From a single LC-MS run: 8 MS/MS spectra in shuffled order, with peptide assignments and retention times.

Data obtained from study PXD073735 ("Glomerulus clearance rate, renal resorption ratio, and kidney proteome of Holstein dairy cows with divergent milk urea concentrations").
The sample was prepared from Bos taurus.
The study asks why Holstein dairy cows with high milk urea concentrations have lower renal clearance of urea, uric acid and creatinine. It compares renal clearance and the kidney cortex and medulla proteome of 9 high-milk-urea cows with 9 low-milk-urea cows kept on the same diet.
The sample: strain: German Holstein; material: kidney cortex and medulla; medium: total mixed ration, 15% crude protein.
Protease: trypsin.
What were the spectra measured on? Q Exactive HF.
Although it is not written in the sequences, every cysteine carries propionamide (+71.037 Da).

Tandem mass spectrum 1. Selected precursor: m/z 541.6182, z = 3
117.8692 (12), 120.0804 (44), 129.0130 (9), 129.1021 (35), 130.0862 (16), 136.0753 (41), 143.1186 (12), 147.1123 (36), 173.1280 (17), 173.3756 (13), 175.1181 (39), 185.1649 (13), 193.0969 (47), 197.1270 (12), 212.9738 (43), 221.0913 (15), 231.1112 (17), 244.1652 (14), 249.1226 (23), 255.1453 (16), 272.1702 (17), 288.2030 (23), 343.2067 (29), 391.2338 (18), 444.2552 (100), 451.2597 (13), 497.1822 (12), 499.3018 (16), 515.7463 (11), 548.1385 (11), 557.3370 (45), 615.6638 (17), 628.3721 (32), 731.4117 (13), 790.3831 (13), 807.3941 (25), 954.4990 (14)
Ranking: {"GYLDKETSTALTAPR": "high, 99%"}
Ions assigned:
  444.2552 y4
  193.0969 a2
  557.3370 y5
  136.0753 immonium Y
  175.1181 y1
  628.3721 y6
  343.2067 y3
  272.1702 y2
  255.1453 y2-NH3
  221.0913 b2
Elution time: 42.3 minutes

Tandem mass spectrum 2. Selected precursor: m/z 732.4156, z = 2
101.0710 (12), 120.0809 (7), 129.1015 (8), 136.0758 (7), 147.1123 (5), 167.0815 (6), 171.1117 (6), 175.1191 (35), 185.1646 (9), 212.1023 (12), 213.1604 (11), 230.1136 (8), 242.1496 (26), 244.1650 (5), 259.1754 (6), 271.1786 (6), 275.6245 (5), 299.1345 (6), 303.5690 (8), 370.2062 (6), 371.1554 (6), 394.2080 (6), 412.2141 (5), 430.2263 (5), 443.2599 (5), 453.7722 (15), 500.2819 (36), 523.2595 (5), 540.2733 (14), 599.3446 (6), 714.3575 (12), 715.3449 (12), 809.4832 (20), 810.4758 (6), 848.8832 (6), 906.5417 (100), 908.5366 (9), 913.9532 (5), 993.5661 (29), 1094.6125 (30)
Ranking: {"AGLQTSPPIVPLDR": "high, 99%"}
Ions assigned:
  906.5417 y8
  500.2819 y4
  175.1191 y1
  1094.6125 y10
  993.5661 y9
  242.1496 b3
  809.4832 y7
  453.7722 y8^2
  540.2733 b6-H2O
  212.1023 QT-H2O internal
  101.0710 a2
  213.1604 IV internal
  185.1646 IV-CO internal
  230.1136 QT internal
  370.2062 b4
  599.3446 y5
  171.1117 GL internal
  430.2263 LQTS internal
Elution time: 55.6 minutes

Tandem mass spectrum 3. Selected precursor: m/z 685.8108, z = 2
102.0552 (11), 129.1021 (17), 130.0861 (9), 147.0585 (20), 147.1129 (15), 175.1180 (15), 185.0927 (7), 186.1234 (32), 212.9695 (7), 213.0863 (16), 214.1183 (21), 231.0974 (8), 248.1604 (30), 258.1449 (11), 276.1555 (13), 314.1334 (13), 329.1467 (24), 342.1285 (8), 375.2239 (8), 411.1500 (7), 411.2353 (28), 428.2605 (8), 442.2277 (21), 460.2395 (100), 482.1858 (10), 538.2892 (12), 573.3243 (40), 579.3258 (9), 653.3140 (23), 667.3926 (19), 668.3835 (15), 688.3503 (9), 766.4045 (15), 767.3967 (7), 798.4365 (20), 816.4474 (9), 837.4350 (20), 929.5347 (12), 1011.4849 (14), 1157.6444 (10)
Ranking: {"ETECAIDYVEK": "high, 99%"}
Ions assigned:
  653.3140 y5
  837.4350 y7
  129.1021 y1-H2O
  213.0863 b2-H2O
  147.1129 y1
  766.4045 y6
  1011.4849 y8
  276.1555 y2
  538.2892 y4
  258.1449 y2-H2O
  102.0552 a1
  130.0861 y1-NH3
  375.2239 y3
  231.0974 b2
  342.1285 b3-H2O
Apparently also in the isolation window: NVDILKDPETVK (2+, m/z 685.88): b2 214.1183, b3 329.1467, b4 442.2277, y5 573.3243, y6 688.3503, b7 798.4365, y7 816.4474, y8 929.5347, y10 1157.6444
Elution time: 41.4 minutes

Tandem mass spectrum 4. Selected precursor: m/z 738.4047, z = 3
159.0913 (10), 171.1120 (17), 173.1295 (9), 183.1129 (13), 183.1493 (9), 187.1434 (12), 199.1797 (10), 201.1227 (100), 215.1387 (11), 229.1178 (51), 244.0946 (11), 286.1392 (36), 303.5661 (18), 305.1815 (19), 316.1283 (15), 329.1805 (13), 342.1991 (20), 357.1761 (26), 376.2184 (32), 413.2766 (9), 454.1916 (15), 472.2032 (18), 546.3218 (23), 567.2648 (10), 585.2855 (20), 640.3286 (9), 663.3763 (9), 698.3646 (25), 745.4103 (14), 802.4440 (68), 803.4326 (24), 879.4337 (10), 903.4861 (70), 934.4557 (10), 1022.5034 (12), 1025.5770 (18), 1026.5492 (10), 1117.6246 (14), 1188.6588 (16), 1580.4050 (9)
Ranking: {"DLGADIILDVATLTGAQGIATGK": "high, 99%"}
Ions assigned:
  201.1227 a2
  903.4861 y10
  802.4440 y9
  229.1178 b2
  286.1392 b3
  376.2184 y4
  357.1761 b4
  698.3646 b7
  546.3218 y6
  342.1991 DII internal
  585.2855 b6
  305.1815 y3
  472.2032 b5
  171.1120 LG internal
  1188.6588 y13
  454.1916 b5-H2O
  1117.6246 y12
  745.4103 y8
  329.1805 y7-NH3^2
  187.1434 TL-CO internal
  215.1387 TL internal
  244.0946 GAD internal
Elution time: 87.2 minutes

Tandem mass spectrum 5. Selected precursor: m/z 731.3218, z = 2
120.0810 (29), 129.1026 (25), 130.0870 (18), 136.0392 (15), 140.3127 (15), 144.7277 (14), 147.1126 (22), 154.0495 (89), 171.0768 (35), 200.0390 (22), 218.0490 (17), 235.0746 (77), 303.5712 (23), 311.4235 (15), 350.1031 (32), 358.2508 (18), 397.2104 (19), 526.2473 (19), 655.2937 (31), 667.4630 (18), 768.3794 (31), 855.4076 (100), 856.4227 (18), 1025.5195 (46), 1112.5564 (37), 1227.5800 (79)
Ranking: {"SM[Oxidation]DSGISLEESYK": "high, 99%"}
Ions assigned:
  855.4076 y7
  1227.5800 y11
  235.0746 b2
  1025.5195 y9
  1112.5564 y10
  171.0768 b2-CH4SO
  350.1031 b3
  655.2937 y5
  768.3794 y6
  129.1026 y1-H2O
  147.1126 y1
  397.2104 y3
  526.2473 y4
  130.0870 y1-NH3
Elution time: 40.3 minutes

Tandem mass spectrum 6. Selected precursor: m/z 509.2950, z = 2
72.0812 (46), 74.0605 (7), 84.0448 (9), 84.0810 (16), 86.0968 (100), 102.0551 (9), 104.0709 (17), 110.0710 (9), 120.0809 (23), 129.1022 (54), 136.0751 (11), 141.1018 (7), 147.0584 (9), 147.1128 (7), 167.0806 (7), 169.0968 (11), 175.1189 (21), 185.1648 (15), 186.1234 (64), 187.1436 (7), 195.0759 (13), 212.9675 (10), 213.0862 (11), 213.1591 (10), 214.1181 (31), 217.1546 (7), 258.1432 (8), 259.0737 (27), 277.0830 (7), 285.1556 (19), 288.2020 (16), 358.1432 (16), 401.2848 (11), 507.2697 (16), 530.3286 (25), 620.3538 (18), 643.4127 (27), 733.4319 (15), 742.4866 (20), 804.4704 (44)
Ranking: {"NVALLAFNR": "high, 99%"}
Ions assigned:
  86.0968 immonium L/I
  186.1234 a2
  72.0812 immonium V
  804.4704 y7
  214.1181 b2
  120.0809 immonium F
  175.1189 y1
  285.1556 b3
  620.3538 y5
  507.2697 y4
  733.4319 y6
Elution time: 56.0 minutes

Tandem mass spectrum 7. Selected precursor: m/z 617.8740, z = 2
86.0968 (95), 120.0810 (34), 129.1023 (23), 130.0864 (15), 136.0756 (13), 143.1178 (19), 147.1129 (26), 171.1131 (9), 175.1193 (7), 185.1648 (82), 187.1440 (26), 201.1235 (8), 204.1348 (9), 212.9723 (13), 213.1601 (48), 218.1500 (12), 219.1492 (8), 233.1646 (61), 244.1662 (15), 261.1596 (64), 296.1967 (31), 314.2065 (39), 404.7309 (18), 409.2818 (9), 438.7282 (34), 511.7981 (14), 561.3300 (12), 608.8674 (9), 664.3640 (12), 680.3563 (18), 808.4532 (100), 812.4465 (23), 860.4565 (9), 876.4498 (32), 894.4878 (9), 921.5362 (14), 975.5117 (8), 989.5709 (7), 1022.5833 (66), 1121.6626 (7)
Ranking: {"VITLYKDALAK": "fairly high, 95%"}
Ions assigned:
  808.4532 y7
  86.0968 immonium L/I
  185.1648 a2
  1022.5833 y9
  213.1601 b2
  314.2065 b3
  296.1967 b3-H2O
  147.1129 y1
  129.1023 y1-H2O
  404.7309 y7^2
  130.0864 y1-NH3
  921.5362 y8
  511.7981 y9^2
  136.0756 immonium Y
  218.1500 y2
  608.8674 precursor-H2O^2
  409.2818 b4-H2O
  201.1235 y2-NH3
Elution time: 65.5 minutes

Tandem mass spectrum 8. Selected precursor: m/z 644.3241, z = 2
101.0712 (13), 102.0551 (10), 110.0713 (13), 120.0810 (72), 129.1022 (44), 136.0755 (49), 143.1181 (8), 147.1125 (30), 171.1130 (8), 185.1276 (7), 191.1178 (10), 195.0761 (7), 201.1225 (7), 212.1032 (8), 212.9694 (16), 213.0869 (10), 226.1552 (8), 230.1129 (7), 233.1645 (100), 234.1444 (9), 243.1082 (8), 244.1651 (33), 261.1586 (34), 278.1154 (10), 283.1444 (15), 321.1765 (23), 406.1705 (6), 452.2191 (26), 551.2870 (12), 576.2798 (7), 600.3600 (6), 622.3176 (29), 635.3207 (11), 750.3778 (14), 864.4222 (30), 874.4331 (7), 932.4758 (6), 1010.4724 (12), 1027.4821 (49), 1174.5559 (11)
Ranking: {"IFYNQAVMSSK": "high, 99%"}
Ions assigned:
  233.1645 a2
  120.0810 immonium F
  1027.4821 y9
  136.0755 immonium Y
  129.1022 y1-H2O
  261.1586 b2
  864.4222 y8
  147.1125 y1
  622.3176 y6
  452.2191 y4
  321.1765 y3
  750.3778 y7
  101.0712 immonium Q
  551.2870 y5
  1010.4724 y9-NH3
  635.3207 precursor-H2O^2
  1174.5559 y10
  278.1154 YN internal
  234.1444 y2
  143.1181 AV-CO internal
  171.1130 AV internal
  243.1082 NQ internal
  406.1705 YNQ internal
Elution time: 41.3 minutes